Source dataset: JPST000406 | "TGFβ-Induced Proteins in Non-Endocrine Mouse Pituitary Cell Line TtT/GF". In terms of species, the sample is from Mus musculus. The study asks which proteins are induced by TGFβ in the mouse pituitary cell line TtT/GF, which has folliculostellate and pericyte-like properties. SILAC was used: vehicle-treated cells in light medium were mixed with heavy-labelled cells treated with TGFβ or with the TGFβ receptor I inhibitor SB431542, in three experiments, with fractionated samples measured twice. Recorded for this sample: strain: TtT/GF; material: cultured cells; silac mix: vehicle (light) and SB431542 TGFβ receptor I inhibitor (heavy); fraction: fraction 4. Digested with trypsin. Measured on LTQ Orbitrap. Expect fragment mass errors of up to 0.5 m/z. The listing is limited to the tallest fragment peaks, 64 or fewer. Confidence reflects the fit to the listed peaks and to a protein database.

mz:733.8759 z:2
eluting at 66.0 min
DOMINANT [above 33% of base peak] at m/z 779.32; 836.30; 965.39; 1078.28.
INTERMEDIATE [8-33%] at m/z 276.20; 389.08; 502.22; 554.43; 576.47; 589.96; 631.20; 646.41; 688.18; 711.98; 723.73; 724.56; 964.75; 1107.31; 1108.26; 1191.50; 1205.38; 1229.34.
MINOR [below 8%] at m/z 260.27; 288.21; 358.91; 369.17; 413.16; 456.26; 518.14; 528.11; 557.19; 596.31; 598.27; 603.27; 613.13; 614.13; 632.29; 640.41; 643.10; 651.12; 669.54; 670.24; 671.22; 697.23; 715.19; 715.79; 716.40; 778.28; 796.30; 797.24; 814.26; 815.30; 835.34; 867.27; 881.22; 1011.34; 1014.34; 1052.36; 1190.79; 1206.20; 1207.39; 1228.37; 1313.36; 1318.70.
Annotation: y3+ 369.17, y4+ 456.26, y7+ 779.32, y8+ 836.30, y9+ 965.39, y10+ 1078.28, y11+ 1191.50, y11++ 596.31, b2+ 276.20, b3+ 389.08, b4+ 502.22, b5+ 631.20, b6+ 688.18, b9+ 1011.34, b11+ 1229.34, b5-H2O+ 613.13, b6-H2O+ 670.24, b6-NH3+ 671.22, a5+ 603.27, p-H2O++ 724.56, b5+ iso1 632.29
Likeliest peptide: FQILEGPPESMGR(+6) (high, 99%)
Formula: C58[13C]6H101N17O20S; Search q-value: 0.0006; From protein: Rab GDP dissociation inhibitor alpha (Gdi1, P50396); Location: 56-68; Stretches of unproven order: F1-Q2, P7-E9, G12-R13